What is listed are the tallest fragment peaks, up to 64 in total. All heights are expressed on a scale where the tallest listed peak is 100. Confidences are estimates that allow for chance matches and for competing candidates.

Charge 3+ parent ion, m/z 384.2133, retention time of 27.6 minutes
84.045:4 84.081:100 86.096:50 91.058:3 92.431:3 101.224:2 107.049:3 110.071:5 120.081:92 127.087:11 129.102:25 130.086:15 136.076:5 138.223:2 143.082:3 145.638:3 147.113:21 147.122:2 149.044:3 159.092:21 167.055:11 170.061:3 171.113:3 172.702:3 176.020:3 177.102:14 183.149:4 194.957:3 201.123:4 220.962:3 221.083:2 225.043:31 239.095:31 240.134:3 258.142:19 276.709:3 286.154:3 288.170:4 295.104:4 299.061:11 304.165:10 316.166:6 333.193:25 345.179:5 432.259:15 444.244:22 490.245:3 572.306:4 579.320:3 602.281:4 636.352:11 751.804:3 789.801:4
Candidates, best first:
1. KESVAGFVWK (0.99)
Molecular formula: C55H83N13O14; Precursor mass error: -0.2 ppm; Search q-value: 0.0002; Measured neutral mass: 1149.618 Da; Order not shown by the fragments: K1-E2
Fragment ions:
84.045 4 Imm-E-H2O
84.081 100 Imm-K-NH3
86.096 50 none
91.058 3 none
92.431 3 none
101.224 2 none
107.049 3 none
110.071 5 none
120.081 92 Imm-F
127.087 11 none
129.102 25 y1-H2O
130.086 15 y1-NH3
136.076 5 none
138.223 2 none
143.082 3 none
145.638 3 none
147.113 21 y1
147.122 2 none
149.044 3 none
159.092 21 Imm-W
167.055 11 none
170.061 3 none
171.113 3 internal-VA
172.702 3 none
176.020 3 none
177.102 14 none
183.149 4 none
194.957 3 none
201.123 4 none
220.962 3 none
221.083 2 none
225.043 31 none
239.095 31 none
240.134 3 b2-H2O
258.142 19 b2
276.709 3 none
286.154 3 internal-VW
288.170 4 none
295.104 4 none
299.061 11 none
304.165 10 internal-GFV
316.166 6 y2-NH3
333.193 25 y2
345.179 5 b3
432.259 15 y3
444.244 22 b4
490.245 3 internal-GFVW
572.306 4 b6
579.320 3 y4
602.281 4 none
636.352 11 y5
751.804 3 none
789.801 4 none

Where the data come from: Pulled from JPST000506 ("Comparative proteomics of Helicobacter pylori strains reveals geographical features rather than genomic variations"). Sample conditions: organism: Helicobacter pylori. The digest was prepared with trypsin.